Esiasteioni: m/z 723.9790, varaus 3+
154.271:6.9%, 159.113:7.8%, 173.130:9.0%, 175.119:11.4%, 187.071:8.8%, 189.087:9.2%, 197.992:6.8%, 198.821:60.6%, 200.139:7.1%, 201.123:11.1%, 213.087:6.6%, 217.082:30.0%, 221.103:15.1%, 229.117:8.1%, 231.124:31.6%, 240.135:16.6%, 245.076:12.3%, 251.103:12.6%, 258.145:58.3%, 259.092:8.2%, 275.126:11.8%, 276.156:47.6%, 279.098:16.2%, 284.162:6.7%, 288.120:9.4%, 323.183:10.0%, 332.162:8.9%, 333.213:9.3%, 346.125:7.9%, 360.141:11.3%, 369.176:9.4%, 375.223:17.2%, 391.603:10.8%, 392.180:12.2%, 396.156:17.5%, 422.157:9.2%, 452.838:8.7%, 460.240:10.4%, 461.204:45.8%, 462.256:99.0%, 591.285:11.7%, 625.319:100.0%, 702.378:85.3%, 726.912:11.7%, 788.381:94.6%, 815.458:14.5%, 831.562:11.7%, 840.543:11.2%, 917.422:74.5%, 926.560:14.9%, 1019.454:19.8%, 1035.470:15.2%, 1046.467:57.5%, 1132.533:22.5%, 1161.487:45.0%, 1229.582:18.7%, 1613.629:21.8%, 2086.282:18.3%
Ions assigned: 625.319 is y5, 462.256 is y4, 788.381 is y6, 917.422 is y7, 258.145 is y2-H2O, 1046.467 is y8, 276.156 is y2, 1161.487 is y9, 217.082 is TD internal, 375.223 is y3, 251.103 is YS internal, 245.076 is DE internal, 275.126 is HH internal, 591.285 is b4, 201.123 is VE-CO internal, 460.240 is b3, 323.183 is b2, 288.120 is GET internal, 189.087 is TD-CO internal, 422.157 is EEY internal, 187.071 is GE internal, 259.092 is EE internal, 229.117 is VE internal, 346.125 is ETD internal
Best match: (+57.02)-KHHMMGETDEEYYSVEK [40%]; KH(+57.02)HMMGETDEEYYSVEK [25%]; K(+57.02)HHMMGETDEEYYSVEK [5%]
The doubt is over which residue is modified.
Precursor neutral mass: 2168.915 Da

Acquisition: Source organism: Schistosoma mansoni. Sample conditions: material: esophageal fragment; time: adult, 45 days after mouse infection. The protein sample was treated with trypsin for digestion.